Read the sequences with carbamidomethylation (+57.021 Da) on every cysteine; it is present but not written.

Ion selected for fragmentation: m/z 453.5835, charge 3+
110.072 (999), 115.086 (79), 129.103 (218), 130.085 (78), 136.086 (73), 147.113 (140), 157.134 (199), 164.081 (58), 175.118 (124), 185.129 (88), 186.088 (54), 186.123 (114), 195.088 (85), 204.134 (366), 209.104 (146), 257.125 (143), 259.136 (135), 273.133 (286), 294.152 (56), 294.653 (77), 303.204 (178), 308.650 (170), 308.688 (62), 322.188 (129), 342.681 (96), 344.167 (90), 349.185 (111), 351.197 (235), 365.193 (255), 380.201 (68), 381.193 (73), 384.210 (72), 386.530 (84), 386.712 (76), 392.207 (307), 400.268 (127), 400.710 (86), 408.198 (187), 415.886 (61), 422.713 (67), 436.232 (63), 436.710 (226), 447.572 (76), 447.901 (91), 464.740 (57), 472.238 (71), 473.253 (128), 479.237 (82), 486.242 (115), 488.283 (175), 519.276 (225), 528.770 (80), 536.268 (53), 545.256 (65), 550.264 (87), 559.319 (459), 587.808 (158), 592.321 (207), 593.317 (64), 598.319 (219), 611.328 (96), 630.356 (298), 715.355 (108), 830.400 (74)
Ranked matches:
1. LAHGVNHAAGQVGK: high, 99%
Modifications: none; Matched intensity: 62%; Bonds covered: 11 of 13; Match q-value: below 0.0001; Protein: Suprabasin (SBSN, A6QQF6); Location: 115-128; Precursor neutral mass: 1357.729 Da
Peak identities: H immonium (110.07), y1-H2O (129.10), y1-NH3 (130.09), y1 (147.11), a2 (157.13), b2 (185.13), int(GQ) (186.09), y2-H2O (186.12), int(HG) (195.09), y2 (204.13), int(AH) (209.10), int(AGQ) (257.13), y3 (303.20), b3 (322.19), b7(2+) (365.19), y8(2+) (384.21), y12(3+) (392.21), b8(2+) (400.71), int(HGVN) (408.20), y13(3+) (415.89), b9(2+) (436.23), parent-H2O(3+) (447.57), parent-NH3(3+) (447.90), b10(2+) (464.74), y5 (488.28), y11(2+) (519.28), b11(2+) (528.77), y6 (559.32), y12(2+) (587.81), b6 (592.32), y7 (630.36)

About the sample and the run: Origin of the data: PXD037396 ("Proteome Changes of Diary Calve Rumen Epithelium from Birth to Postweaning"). The sample under study is from Bos taurus. Experimental condition: strain: Holstein; material: rumen epithelium. Cleavage enzyme: trypsin. The fragmentation method was HCD, and the measurements were made on Q Exactive HF.